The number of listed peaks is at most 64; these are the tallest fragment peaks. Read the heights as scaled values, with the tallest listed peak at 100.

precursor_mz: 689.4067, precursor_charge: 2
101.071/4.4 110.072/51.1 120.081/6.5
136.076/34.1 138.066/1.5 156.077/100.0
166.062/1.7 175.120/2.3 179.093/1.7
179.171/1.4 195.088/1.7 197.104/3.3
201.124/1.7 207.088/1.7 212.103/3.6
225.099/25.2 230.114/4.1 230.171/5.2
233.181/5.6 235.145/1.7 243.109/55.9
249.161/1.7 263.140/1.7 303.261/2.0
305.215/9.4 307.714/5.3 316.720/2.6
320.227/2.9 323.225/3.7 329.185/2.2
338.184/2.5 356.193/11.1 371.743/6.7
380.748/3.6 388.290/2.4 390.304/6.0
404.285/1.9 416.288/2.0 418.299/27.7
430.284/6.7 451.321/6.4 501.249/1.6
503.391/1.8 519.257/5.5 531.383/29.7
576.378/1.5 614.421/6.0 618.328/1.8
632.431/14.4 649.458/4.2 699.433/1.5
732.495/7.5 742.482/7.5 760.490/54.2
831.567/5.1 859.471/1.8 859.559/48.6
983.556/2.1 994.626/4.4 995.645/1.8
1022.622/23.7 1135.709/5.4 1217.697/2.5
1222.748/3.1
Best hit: [TMTpro]-LITQVYLSH - secure
Mods: a TMTpro tag on the N-terminus
Chemical formula: C58[13C]7H105N13[15N]2O17
Theoretical neutral mass: 1376.7988 Da
Precursor error: +0.0 ppm
Share of listed intensity explained: 86%
Bonds covered: 8 of 8
Termini: one end was not made by the enzyme
Order not fixed by the main ion series: none
Peak identities:
101.071/4.4 [imm. Q] 110.072/51.1 [imm. H] 120.081/6.5 [unassigned]
136.076/34.1 [imm. Y] 138.066/1.5 [y1-H2O] 156.077/100.0 [y1]
166.062/1.7 [unassigned] 175.120/2.3 [unassigned] 179.093/1.7 [unassigned]
179.171/1.4 [unassigned] 195.088/1.7 [unassigned] 197.104/3.3 [unassigned]
201.124/1.7 [internal LS] 207.088/1.7 [unassigned] 212.103/3.6 [internal TQ-H2O]
225.099/25.2 [y2-H2O] 230.114/4.1 [internal TQ] 230.171/5.2 [unassigned]
233.181/5.6 [unassigned] 235.145/1.7 [internal VY-CO] 243.109/55.9 [y2]
249.161/1.7 [unassigned] 263.140/1.7 [internal VY] 303.261/2.0 [unassigned]
305.215/9.4 [cleaved tag] 307.714/5.3 [unassigned] 316.720/2.6 [unassigned]
320.227/2.9 [unassigned] 323.225/3.7 [unassigned] 329.185/2.2 [internal TQV]
338.184/2.5 [y3-H2O] 356.193/11.1 [y3] 371.743/6.7 [unassigned]
380.748/3.6 [unassigned] 388.290/2.4 [unassigned] 390.304/6.0 [a1]
404.285/1.9 [unassigned] 416.288/2.0 [unassigned] 418.299/27.7 [b1]
430.284/6.7 [unassigned] 451.321/6.4 [unassigned] 501.249/1.6 [y4-H2O]
503.391/1.8 [a2] 519.257/5.5 [y4] 531.383/29.7 [b2]
576.378/1.5 [unassigned] 614.421/6.0 [b3-H2O] 618.328/1.8 [y5]
632.431/14.4 [b3] 649.458/4.2 [unassigned] 699.433/1.5 [unassigned]
732.495/7.5 [a4] 742.482/7.5 [b4-H2O] 760.490/54.2 [b4]
831.567/5.1 [a5] 859.471/1.8 [unassigned] 859.559/48.6 [b5]
983.556/2.1 [unassigned] 994.626/4.4 [a6] 995.645/1.8 [unassigned]
1022.622/23.7 [b6] 1135.709/5.4 [b7] 1217.697/2.5 [unassigned]
1222.748/3.1 [b8]

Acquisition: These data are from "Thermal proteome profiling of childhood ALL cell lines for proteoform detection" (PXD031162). The biological source of the sample is Homo sapiens. Digestion enzyme: trypsin. The peptide ions were fragmented by HCD; the mass spectrometer was Q Exactive HF.